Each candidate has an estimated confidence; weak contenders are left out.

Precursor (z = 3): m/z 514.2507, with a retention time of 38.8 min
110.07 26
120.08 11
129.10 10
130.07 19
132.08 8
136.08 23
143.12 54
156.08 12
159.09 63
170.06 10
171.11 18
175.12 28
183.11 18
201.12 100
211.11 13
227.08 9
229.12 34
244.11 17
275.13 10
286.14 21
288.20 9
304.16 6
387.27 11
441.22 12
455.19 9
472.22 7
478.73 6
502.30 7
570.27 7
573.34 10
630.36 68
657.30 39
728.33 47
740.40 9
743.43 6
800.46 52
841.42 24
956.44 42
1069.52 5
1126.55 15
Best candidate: VEWGIDLASEHER, high
Mods: none
Molecular formula: C67H101N19O23
Theoretical neutral mass: 1539.7318 Da
Precursor error: -1.0 ppm
Matched intensity: 65%
Backbone bonds with an ion: 11 of 12
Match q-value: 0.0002
Residues whose order the peaks leave open: V1-E2
Peak assignments:
| m/z | ion |
|---|---|
| 110.07 | imm(H) |
| 143.12 | int(GI-CO) |
| 159.09 | imm(W) |
| 171.11 | int(GI) |
| 175.12 | y1 |
| 201.12 | a2 |
| 211.11 | b2-H2O |
| 229.12 | b2 |
| 244.11 | int(WG) |
| 286.14 | int(GID) |
| 304.16 | y2 |
| 441.22 | y3 |
| 472.22 | b4 |
| 478.73 | y8++ |
| 570.27 | y4 |
| 657.30 | y5 |
| 728.33 | y6 |
| 841.42 | y7 |
| 956.44 | y8 |
| 1069.52 | y9 |
| 1126.55 | y10 |

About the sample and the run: The sample comes from Triticum aestivum. Sample conditions: material: protoplasts; genotype: transient expression of TaSGT1-GFP; treatment: bait TaSGT1-GFP; time: 16 h after transfection; extract: immunoprecipitation eluate. Proteolytic enzyme: trypsin. Precursor fragmentation: HCD.